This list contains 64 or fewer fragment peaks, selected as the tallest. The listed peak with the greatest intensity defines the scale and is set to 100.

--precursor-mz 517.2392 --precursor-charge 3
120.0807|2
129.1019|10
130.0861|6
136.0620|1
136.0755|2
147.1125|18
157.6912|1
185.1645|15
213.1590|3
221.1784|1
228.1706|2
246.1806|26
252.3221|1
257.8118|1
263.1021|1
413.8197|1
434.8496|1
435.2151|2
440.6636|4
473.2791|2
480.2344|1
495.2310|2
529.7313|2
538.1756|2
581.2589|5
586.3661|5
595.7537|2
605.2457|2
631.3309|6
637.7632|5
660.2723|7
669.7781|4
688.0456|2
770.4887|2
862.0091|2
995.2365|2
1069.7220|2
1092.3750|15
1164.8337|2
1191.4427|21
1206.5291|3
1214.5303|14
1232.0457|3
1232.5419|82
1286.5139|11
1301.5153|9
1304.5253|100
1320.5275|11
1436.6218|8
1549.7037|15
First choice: LVQSPNSFFMDVK and a calcium ion in place of two protons (+37.947 Da), position not fixed by the fragments - about even, 40% / none of these - about even, 60%
Neutral mass: 1548.696 Da
Fragment ions:
120.0807|2 [imm. F]
129.1019|10 [y1-H2O]
130.0861|6 [y1-NH3]
136.0620|1 [unknown]
136.0755|2 [unknown]
147.1125|18 [y1]
157.6912|1 [unknown]
185.1645|15 [a2]
213.1590|3 [b2]
221.1784|1 [unknown]
228.1706|2 [y2-H2O]
246.1806|26 [y2]
252.3221|1 [unknown]
257.8118|1 [unknown]
263.1021|1 [unknown]
413.8197|1 [unknown]
434.8496|1 [unknown]
435.2151|2 [unknown]
440.6636|4 [unknown]
473.2791|2 [unknown]
480.2344|1 [unknown]
495.2310|2 [unknown]
529.7313|2 [unknown]
538.1756|2 [unknown]
581.2589|5 [unknown]
586.3661|5 [unknown]
595.7537|2 [unknown]
605.2457|2 [y10++]
631.3309|6 [unknown]
637.7632|5 [unknown]
660.2723|7 [y11-H2O++]
669.7781|4 [unknown]
688.0456|2 [unknown]
770.4887|2 [unknown]
862.0091|2 [unknown]
995.2365|2 [unknown]
1069.7220|2 [unknown]
1092.3750|15 [unknown]
1164.8337|2 [unknown]
1191.4427|21 [unknown]
1206.5291|3 [unknown]
1214.5303|14 [unknown]
1232.0457|3 [unknown]
1232.5419|82 [unknown]
1286.5139|11 [b11-H2O]
1301.5153|9 [unknown]
1304.5253|100 [b11]
1320.5275|11 [y11-NH3]
1436.6218|8 [y12]
1549.7037|15 [precursor]

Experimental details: This sample is of Arabidopsis thaliana origin. Sample conditions: strain: Col-0; extract: anti-YFP co-immunoprecipitate. Digestion was done with trypsin. Instrument used: Q Exactive. Fragment m/z values are singly charged equivalents where a charge could be assigned, and as recorded otherwise.